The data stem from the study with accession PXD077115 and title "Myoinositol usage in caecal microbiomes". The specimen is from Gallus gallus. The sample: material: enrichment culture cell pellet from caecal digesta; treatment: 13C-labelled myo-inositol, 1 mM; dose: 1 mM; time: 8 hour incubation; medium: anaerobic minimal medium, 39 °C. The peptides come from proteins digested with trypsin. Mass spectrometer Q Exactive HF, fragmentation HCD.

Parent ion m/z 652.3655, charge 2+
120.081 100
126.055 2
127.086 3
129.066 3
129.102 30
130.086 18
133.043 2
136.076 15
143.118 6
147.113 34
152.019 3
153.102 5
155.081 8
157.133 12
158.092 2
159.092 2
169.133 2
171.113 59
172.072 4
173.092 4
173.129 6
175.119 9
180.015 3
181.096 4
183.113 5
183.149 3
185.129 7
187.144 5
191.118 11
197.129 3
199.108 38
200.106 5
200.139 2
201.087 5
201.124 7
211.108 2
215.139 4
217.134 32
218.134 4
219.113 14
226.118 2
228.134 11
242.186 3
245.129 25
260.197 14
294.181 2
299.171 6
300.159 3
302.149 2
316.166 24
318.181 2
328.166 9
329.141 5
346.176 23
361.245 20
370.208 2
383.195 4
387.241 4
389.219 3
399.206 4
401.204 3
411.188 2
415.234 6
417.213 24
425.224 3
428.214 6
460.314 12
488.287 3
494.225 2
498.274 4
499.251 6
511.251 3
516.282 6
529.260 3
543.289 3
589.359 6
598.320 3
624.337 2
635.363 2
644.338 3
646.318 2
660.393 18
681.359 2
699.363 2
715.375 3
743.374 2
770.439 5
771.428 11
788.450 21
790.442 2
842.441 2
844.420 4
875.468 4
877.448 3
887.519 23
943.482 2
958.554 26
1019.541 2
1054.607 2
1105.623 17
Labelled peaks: 147.113 y1 +K, 260.197 y2 +L, 361.245 y3 +T, 460.314 y4 +V, 589.359 y5 +E, 660.393 y6 +A, 788.450 y7 +Q, 887.519 y8 +V, 958.554 y9 +A, 1105.623 y10 +F, 199.108 b2 +TP, 346.176 b3 +F, 417.213 b4 +A, 516.282 b5 +V, 644.338 b6 +Q, 715.375 b7 +A, 844.420 b8 +E, 943.482 b9 +V, 129.102 y1-H2O, 130.086 y1-NH3, 242.186 y2-H2O, 770.439 y7-H2O, 771.428 y7-NH3, 181.096 b2-H2O, 328.166 b3-H2O, 399.206 b4-H2O, 498.274 b5-H2O, 171.113 a2, 318.181 a3, 389.219 a4, 488.287 a5, 173.092 internal AE-CO, 173.129 internal VT-CO, 183.113 internal VT-H2O, 187.144 internal TL-CO, 191.118 internal FA-CO, 197.129 internal TL-H2O, 200.139 internal VQ-CO, 201.087 internal AE, 201.124 internal VT, 215.139 internal TL, 217.134 internal PF-CO, 219.113 internal FA, 228.134 internal VQ, 245.129 internal PF, 299.171 internal AVQ, 316.166 internal PFA, 370.208 internal AVQA, 401.204 internal AEVT, 415.234 internal PFAV, 428.214 internal VQAE, 543.289 internal PFAVQ, 120.081 imm. F
Proposed peptide: TPFAVQAEVTLK
Chance of being right: 99%
Mods: none | Intensity explained: 81% | Cleavages seen: 10 of 11 | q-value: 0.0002 | Order taken from the database: T1-P2